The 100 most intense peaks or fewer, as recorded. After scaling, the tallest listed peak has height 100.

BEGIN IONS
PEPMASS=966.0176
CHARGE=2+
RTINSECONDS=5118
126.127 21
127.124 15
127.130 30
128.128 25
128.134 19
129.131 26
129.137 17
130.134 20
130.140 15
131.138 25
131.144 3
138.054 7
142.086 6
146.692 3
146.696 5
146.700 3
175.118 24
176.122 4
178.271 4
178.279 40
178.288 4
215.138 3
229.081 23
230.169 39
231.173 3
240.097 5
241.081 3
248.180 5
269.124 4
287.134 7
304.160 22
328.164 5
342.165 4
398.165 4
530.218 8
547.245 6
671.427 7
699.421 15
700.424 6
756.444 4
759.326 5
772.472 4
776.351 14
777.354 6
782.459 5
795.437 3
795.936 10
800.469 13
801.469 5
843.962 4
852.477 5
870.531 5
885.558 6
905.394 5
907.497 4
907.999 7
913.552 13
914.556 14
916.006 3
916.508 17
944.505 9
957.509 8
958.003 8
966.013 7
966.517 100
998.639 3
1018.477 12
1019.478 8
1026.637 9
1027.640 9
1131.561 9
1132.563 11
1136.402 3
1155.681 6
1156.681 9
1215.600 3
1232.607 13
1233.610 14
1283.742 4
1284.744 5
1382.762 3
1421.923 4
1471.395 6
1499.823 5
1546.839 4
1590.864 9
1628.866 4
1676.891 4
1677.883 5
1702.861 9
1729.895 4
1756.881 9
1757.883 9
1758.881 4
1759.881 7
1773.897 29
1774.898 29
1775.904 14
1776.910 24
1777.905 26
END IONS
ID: [+229.1629]-QIK[+100.0160]TLIEQTNEER (90%)
Calculated monoisotopic mass: 1930.0210 Da; Cleavages seen: 9 of 12; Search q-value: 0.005; From protein: Clusterin (CLU, P25473); Observed mass: 1930.021 Da; Stretches of unproven order: Q1-K3, N10-E11
Ion assignments:
230.17,whole tag
127.13,reporter ion
129.13,reporter ion
131.14,reporter ion
128.13,reporter ion
175.12,y1
304.16,y2
126.13,reporter ion
130.13,reporter ion
128.13,reporter ion
129.14,reporter ion
130.14,reporter ion
699.42,b3
127.12,reporter ion
776.35,y6
1233.61,y10 M+1
914.56,b5 M+1
913.55,b5
800.47,b4
1232.61,y10
1018.48,y8
1132.56,y9 M+1
1026.64,b6
1027.64,b6 M+1
1131.56,y9
957.51,precursor-NH3++
958.00,precursor-NH3++ M+1
530.22,y4-NH3
1019.48,y8 M+1
966.01,precursor++
287.13,y2-NH3
671.43,a3
777.35,y6 M+1
1155.68,b7
700.42,b3 M+1
547.25,y4
885.56,a5
801.47,b4 M+1
759.33,y6-NH3
1284.74,b8 M+1
782.46,b4-H2O
905.39,y7
772.47,a4
176.12,y1 M+1
1283.74,b8
231.17,whole tag M+1
998.64,a6
131.14,reporter ion

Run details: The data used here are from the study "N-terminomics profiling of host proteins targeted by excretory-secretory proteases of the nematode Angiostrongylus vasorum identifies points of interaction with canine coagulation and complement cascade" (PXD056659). Organisms in this study: Canis lupus familiaris and Angiostrongylus vasorum. Conditions of this sample: material: serum; health: healthy; tmt channels: Angiostrongylus vasorum ESP-treated and PBS control, 5 dogs each; extract: post-polymer N-terminal peptides (TAILS). enzyme=trypsin. Tandem mass spectra were obtained on Orbitrap Fusion Lumos by means of HCD fragmentation.